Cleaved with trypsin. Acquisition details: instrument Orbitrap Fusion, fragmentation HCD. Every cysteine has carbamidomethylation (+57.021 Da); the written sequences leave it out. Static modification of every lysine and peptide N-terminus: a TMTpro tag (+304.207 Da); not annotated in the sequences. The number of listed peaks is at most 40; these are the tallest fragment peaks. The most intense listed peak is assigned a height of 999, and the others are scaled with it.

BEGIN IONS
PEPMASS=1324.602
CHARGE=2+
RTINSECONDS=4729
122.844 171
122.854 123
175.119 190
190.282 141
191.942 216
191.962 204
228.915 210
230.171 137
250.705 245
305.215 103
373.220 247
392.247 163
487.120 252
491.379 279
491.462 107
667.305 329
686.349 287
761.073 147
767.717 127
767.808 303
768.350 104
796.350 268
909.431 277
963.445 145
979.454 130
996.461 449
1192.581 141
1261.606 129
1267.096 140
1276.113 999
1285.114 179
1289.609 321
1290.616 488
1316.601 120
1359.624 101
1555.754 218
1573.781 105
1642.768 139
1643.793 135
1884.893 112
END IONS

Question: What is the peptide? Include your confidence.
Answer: SCDELSPVS(+79.97)PTQGGYPSEPTR - 98%

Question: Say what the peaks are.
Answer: 175.119 y1; 305.215 tag ion; 373.220 y3; 392.247 b1; 667.305 b3; 686.349 y6; 768.350 a4; 796.350 b4; 909.431 b5; 963.445 y9; 996.461 b6; 1192.581 b8; 1261.606 b9-H3PO4; 1289.609 y12; 1290.616 y12 M+1